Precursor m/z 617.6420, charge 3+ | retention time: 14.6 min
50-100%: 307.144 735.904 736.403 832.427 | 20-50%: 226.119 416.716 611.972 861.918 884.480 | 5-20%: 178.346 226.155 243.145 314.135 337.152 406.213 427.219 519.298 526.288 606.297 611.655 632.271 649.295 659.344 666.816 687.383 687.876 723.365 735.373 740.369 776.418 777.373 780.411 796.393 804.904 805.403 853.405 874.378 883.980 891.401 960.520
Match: KNEYNQNKPTDIVC(cam)K, high, 99%
Modified residues: carbamidomethylation on C14
Monoisotopic mass: 1849.8992 Da
Error: +2.7 ppm
Stretches of unproven order: Y4-N5, Q6-N7, T10-D11, C14-K15
Assignments: y7 (832.427), y2 (307.144), parent-NH3+++ (611.972), y14++ (861.918), b2-NH3 (226.119), y7++ (416.716), y3 (406.213), internal PTDI (427.219), b11++ (666.816), y6 (735.373), b7-NH3 (874.378), b7 (891.401), y4 (519.298), internal PTD (314.135), b5-NH3 (632.271), y8 (960.520), b12++ (723.365), y12++ (740.369), internal PTDIV (526.288), b2 (243.145), b5 (649.295), y14-NH3++ (853.405), internal KP (226.155)

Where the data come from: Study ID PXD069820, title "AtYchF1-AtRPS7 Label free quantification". The biological source of the sample is Arabidopsis thaliana. Conditions of this sample: material: whole seedlings; time: 11 days old. The digesting enzyme was trypsin. Which instrument and fragmentation? Orbitrap Fusion Lumos and HCD.